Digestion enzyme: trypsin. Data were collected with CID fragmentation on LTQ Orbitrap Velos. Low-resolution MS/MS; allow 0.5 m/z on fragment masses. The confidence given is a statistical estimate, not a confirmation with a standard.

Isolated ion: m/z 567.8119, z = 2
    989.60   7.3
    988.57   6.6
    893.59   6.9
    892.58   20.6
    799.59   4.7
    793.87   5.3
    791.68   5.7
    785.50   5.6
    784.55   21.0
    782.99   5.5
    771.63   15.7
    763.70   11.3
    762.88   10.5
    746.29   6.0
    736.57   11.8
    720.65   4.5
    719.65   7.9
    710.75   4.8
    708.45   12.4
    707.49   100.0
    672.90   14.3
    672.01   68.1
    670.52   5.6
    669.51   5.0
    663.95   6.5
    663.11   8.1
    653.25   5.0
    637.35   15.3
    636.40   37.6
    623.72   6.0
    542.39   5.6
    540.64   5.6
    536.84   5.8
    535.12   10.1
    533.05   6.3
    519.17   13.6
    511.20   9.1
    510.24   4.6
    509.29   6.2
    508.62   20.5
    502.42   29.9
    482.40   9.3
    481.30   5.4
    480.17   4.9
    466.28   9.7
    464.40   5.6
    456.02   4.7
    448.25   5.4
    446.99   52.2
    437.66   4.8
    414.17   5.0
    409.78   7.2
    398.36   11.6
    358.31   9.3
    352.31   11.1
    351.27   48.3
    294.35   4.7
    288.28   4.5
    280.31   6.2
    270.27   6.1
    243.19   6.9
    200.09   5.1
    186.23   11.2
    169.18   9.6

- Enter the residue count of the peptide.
  10 residues in total.

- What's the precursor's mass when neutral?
  Subtract 1.00728 from the m/z and multiply the result by 2: 1133.609 Da.

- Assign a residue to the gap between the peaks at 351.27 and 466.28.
  The interval measures 115.01 and matches aspartate (D), residue mass 115.03.

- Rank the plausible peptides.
  LEK[+57.0215]AGLDGFK
Assignment confidence: 90%

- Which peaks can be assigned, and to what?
  y2 294.35 | y3 351.27 | y4 466.28 | y6 636.40 | y7 707.49 | y8 892.58 | y8²⁺ 446.99 | b2 243.19 | b6 669.51 | b7 784.55 | b9 988.57 | y4-H2O 448.25 | y9-H2O²⁺ 502.42 | b4-H2O 481.30 | b4-NH3 482.40 | y3 M+1 352.31 | y6 M+1 637.35 | y7 M+1 708.45 | b7 M+1 785.50 | y8 M+1 893.59

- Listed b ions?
  b2, b6, b7 and b9.

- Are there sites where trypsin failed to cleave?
  No.

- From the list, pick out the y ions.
  y2, y3, y4, y6, y7 and y8.

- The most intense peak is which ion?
  Ion: y7. m/z: 707.49. Corresponds to the last 7 residues (AGLDGFK), charge 1+.